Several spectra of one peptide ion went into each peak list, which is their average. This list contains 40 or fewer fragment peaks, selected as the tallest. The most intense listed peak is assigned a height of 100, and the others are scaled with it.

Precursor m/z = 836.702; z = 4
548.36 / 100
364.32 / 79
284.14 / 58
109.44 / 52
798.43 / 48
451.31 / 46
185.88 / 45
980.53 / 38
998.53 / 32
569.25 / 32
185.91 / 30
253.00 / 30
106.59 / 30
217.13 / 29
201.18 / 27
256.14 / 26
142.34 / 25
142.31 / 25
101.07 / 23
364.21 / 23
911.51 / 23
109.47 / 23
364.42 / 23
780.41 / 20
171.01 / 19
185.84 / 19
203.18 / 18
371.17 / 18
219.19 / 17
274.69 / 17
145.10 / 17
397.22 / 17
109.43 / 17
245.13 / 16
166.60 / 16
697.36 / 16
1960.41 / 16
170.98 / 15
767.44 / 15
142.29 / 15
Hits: {"[iTRAQ8plex]-SFGTTISPWIVTLDALEPFGC[Carbamidomethyl]QAPK[iTRAQ8plex]": "highly likely"}
Chemical formula: C140[13C]14H239N35[15N]2O43S
Monoisotopic mass: 3342.7784 Da
Share of listed intensity explained: 34%
Bonds covered: 6 of 24
Protein match: Fumarylacetoacetase (FAH, Q8RW90)
Taxon: Arabidopsis thaliana
Ions assigned:
548.36 / 100 [y2]
364.32 / 79 [?]
284.14 / 58 [?]
109.44 / 52 [?]
798.43 / 48 [b5]
451.31 / 46 [y1]
185.88 / 45 [?]
980.53 / 38 [b7-H2O]
998.53 / 32 [b7]
569.25 / 32 [?]
185.91 / 30 [?]
253.00 / 30 [?]
106.59 / 30 [?]
217.13 / 29 [?]
201.18 / 27 [?]
256.14 / 26 [?]
142.34 / 25 [?]
142.31 / 25 [?]
101.07 / 23 [Imm-Q]
364.21 / 23 [?]
911.51 / 23 [b6]
109.47 / 23 [?]
364.42 / 23 [?]
780.41 / 20 [b5-H2O]
171.01 / 19 [?]
185.84 / 19 [?]
203.18 / 18 [?]
371.17 / 18 [int. SPW]
219.19 / 17 [?]
274.69 / 17 [y2(2+)]
145.10 / 17 [?]
397.22 / 17 [int. PWI]
109.43 / 17 [?]
245.13 / 16 [?]
166.60 / 16 [?]
697.36 / 16 [b4]
1960.41 / 16 [?]
170.98 / 15 [?]
767.44 / 15 [?]
142.29 / 15 [?]

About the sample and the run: Derived from Arabidopsis thaliana. Peptides were fragmented with HCD.